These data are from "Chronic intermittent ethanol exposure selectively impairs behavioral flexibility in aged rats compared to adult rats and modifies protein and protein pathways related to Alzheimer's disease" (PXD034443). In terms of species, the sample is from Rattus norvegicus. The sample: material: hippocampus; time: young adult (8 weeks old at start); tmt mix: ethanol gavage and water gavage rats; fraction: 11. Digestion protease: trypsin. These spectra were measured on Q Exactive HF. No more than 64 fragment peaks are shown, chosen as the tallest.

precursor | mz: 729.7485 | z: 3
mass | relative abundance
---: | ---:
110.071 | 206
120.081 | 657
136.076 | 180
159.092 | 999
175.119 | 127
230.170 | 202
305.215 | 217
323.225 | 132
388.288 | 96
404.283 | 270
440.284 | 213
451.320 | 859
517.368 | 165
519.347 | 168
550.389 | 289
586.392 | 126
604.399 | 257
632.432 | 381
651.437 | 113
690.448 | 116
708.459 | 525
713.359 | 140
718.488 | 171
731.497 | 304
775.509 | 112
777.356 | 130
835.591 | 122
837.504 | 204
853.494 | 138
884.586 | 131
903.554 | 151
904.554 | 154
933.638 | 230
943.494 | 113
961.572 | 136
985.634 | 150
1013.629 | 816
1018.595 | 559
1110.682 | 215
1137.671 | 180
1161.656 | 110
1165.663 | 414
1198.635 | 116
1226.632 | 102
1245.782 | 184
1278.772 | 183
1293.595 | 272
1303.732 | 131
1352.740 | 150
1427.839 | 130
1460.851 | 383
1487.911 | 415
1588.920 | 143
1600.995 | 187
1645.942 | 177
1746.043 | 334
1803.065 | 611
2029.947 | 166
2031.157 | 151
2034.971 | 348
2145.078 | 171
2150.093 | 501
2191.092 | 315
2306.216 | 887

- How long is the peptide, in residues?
  Residues: 15.

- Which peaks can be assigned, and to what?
  m/z 451.320: y1
m/z 550.389: y2
m/z 651.437: y3
m/z 708.459: y4
m/z 837.504: y5
m/z 404.283: b1
m/z 517.368: b2
m/z 604.399: b3
m/z 903.554: b6
m/z 690.448: y4-H2O
m/z 586.392: b3-H2O
m/z 120.081: Imm-F
m/z 159.092: Imm-W
m/z 305.215: tag ion
m/z 904.554: b6 13C

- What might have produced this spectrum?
  [TMTpro]-VLSIGEGGFWEGTVK[TMTpro]
Chance of being right: 99%
Other candidates: none